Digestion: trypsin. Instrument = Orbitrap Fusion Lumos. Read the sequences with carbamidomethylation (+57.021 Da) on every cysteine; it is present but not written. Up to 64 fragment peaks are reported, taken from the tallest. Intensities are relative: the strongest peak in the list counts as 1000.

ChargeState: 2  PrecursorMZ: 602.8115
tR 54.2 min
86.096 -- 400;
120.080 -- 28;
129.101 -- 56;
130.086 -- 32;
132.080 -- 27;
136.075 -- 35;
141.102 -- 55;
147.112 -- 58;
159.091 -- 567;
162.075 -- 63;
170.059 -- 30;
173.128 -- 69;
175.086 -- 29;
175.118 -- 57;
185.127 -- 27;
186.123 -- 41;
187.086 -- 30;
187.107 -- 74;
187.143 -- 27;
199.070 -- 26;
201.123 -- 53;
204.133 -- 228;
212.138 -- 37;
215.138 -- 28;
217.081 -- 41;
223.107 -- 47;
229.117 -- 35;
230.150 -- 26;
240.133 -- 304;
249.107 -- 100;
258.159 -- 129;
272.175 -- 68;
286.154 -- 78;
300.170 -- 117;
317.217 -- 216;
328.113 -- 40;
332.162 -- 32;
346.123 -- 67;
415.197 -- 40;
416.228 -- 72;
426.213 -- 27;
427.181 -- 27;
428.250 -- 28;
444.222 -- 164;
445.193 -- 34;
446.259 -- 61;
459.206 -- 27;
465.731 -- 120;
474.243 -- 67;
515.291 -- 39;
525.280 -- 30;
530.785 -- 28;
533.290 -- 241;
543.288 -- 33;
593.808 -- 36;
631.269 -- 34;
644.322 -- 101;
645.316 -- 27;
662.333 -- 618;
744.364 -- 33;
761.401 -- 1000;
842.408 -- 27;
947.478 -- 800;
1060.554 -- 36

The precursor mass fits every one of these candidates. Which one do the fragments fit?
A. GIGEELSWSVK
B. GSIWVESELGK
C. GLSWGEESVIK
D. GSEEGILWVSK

The answer is B.

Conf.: secure
Fragment matches: 86.096 Imm-L/I | 129.101 y(1)-H2O+ | 130.086 y(1)-NH3+ | 147.112 y(1)+ | 159.091 Imm-W | 173.128 int. SI-CO | 186.123 y(2)-H2O+ | 187.107 y(2)-NH3+ | 199.070 int. ES-H2O | 201.123 int. SI | 204.133 y(2)+ | 217.081 int. ES | 229.117 int. VE | 230.150 a(3)+ | 240.133 b(3)-H2O+ | 258.159 int. WV-CO | 272.175 int. IW-CO | 286.154 int. WV | 300.170 int. IW | 317.217 y(3)+ | 328.113 int. ESE-H2O | 346.123 int. ESE | 415.197 int. WVE | 416.228 a(4)+ | 426.213 b(4)-H2O+ | 428.250 y(4)-H2O+ | 444.222 b(4)+ | 445.193 int. VESE | 446.259 y(4)+ | 459.206 int. ESEL | 465.731 y(8)-NH3++ | 474.243 y(8)++ | 525.280 b(5)-H2O+ | 530.785 y(9)++ | 533.290 y(5)+ | 543.288 b(5)+ | 593.808 parent-H2O++ | 644.322 y(6)-H2O+ | 662.333 y(6)+ | 761.401 y(7)+ | 947.478 y(8)+ | 1060.554 y(9)+